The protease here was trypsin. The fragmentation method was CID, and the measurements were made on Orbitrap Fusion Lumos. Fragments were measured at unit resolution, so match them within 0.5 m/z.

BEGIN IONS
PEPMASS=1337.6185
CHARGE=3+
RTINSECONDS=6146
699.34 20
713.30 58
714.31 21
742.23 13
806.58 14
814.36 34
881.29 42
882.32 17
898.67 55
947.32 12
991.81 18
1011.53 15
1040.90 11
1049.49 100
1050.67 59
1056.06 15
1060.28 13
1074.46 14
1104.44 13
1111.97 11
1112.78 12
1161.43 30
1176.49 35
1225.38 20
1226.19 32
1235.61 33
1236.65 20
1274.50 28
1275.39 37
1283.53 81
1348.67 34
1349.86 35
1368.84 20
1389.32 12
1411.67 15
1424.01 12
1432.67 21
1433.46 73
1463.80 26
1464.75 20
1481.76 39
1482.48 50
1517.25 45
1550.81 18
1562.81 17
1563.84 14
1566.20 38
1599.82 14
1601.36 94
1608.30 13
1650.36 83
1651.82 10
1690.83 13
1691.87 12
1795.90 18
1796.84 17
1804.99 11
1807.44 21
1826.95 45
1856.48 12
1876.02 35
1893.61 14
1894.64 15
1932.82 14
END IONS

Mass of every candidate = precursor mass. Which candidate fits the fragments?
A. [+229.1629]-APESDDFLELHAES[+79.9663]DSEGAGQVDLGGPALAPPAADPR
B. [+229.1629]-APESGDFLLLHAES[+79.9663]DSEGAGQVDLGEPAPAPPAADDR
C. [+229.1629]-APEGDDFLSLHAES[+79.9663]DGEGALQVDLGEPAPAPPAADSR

(C)

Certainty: 0.95
Assigned peaks: 699.34 (b5), 713.30 (y7), 714.31 (y7 isotope), 806.58 (b13^2), 814.36 (b6), 881.29 (y9), 882.32 (y9 isotope), 898.67 (b15-H3PO4^2), 947.32 (b15^2 or y29-H3PO4^3), 1049.49 (y11), 1050.67 (y11 isotope), 1074.46 (b8), 1104.44 (b19^2), 1111.97 (b20-H3PO4^2), 1176.49 (b21-H3PO4^2), 1225.38 (b21^2 or b22-H3PO4^2), 1235.61 (y13), 1236.65 (y13 isotope), 1274.50 (b10 or b22^2), 1283.53 (b23-H3PO4^2), 1348.67 (y14), 1349.86 (y14 isotope), 1411.67 (b11), 1432.67 (b26-H3PO4^2), 1463.80 (y15), 1464.75 (y15 isotope), 1481.76 (b26^2), 1482.48 (b12), 1562.81 (y16), 1563.84 (y16 isotope), 1566.20 (b28^2), 1690.83 (y17), 1691.87 (y17 isotope), 1795.90 (b15-H3PO4), 1796.84 (b15-H3PO4 isotope), 1807.44 (y35^2), 1893.61 (b15), 1894.64 (b15 isotope), 1932.82 (b16-H2O)